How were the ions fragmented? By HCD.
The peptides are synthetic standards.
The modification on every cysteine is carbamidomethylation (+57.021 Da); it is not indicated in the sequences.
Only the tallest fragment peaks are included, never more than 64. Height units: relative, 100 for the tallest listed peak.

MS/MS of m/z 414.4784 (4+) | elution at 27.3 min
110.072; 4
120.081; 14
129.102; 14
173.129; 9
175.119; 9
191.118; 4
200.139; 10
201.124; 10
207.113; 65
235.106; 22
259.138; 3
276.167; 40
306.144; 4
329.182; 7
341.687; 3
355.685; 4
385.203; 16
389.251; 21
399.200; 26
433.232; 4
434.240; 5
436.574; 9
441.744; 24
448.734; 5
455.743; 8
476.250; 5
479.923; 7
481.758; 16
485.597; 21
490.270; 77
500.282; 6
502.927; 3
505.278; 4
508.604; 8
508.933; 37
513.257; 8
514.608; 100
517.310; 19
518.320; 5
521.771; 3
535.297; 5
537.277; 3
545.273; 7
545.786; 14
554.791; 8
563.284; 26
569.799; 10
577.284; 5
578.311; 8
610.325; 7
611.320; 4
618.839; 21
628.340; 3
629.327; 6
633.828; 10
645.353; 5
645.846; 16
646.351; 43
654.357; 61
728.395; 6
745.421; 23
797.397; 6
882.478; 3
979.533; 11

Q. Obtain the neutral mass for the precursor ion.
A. 1653.884 Da. Working: subtract the proton mass 1.00728 from the m/z, then multiply by 4.

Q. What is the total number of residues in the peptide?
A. Residue count: 14.

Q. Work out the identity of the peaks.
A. y1 +R at 175.12; y2 +T at 276.17; y3 +I at 389.25; y4 +Q at 517.31; y5 +E at 646.35; y6 +V at 745.42; y7 +H at 882.48; y7++ at 441.74; y8 +P at 979.53; y8++ at 490.27; y9++ +E at 554.79; y10++ +K at 618.84; y11++ +A at 654.36; y11+++ at 436.57; y12+++ +F at 485.60; y13+++ +S at 514.61; b2 +IS at 201.12; b8++ at 455.74; b9++ +V at 505.28; b10++ +E at 569.80; b11++ +Q at 633.83; y2-NH3 at 259.14; y4-NH3 at 500.28; y5-H2O at 628.34; y5-NH3 at 629.33; y6-NH3 at 728.40; y7-NH3++ at 433.23; y8-NH3++ at 481.76; y9-H2O++ at 545.79; y10-NH3++ at 610.33; y11-H2O++ at 645.35; y11-NH3++ at 645.85; a2 at 173.13; internal-AK at 200.14; internal-SF-CO at 207.11; internal-SF at 235.11; internal-SFA at 306.14; internal-AKE at 329.18; internal-SFAK at 434.24; internal-FAKE at 476.25; immonium H at 110.07; immonium F at 120.08

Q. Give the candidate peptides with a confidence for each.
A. ISFAKEPHVEQITR (very high, 99%)